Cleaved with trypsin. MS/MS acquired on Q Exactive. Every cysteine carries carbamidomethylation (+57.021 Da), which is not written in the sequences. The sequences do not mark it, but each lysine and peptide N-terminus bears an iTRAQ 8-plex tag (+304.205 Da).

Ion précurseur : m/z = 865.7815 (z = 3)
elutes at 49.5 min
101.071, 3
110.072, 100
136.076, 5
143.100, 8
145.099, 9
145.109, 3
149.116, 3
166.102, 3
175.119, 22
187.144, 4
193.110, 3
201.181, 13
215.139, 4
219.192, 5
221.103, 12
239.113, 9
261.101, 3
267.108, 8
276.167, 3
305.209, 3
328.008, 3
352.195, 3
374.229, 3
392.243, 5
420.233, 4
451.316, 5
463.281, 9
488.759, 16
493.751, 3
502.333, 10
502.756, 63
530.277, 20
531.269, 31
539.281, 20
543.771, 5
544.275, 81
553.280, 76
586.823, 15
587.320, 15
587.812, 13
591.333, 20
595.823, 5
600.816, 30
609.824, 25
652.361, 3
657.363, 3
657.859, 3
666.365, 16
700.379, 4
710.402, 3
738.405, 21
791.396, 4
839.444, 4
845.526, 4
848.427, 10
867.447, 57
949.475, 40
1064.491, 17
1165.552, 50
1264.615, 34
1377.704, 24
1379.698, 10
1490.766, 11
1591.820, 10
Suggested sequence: SAQFEHTLLVTDTGCEILTR
Match confidence: very strong, 99%
Formula: C105[13C]7H183N30[15N]O37S; Theoretical neutral mass: 2594.3317 Da; Matched intensity: 77%; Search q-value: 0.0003; Order not fixed by the main ion series: C15-E16
Ions assigned: 101.071: immonium Q, 110.072: immonium H, 175.119: y1, 187.144: int(TL-CO), 215.139: int(TL), 221.103: int(HT-H2O), 239.113: int(HT), 267.108: int(EH), 276.167: y2, 305.209: cleaved tag, 352.195: int(HTL), 392.243: b1, 463.281: b2, 493.751: b6-H2O++, 502.333: y4, 502.756: b6++, 544.275: b7-H2O++, 553.280: b7++, 591.333: b3, 600.816: b8-H2O++, 609.824: b8++, 657.363: b9-H2O++, 657.859: b9-NH3++, 666.365: b9++, 738.405: b4, 791.396: y6, 848.427: y7, 867.447: b5, 949.475: y8, 1064.491: y9, 1165.552: y10, 1264.615: y11, 1377.704: y12, 1490.766: y13, 1591.820: y14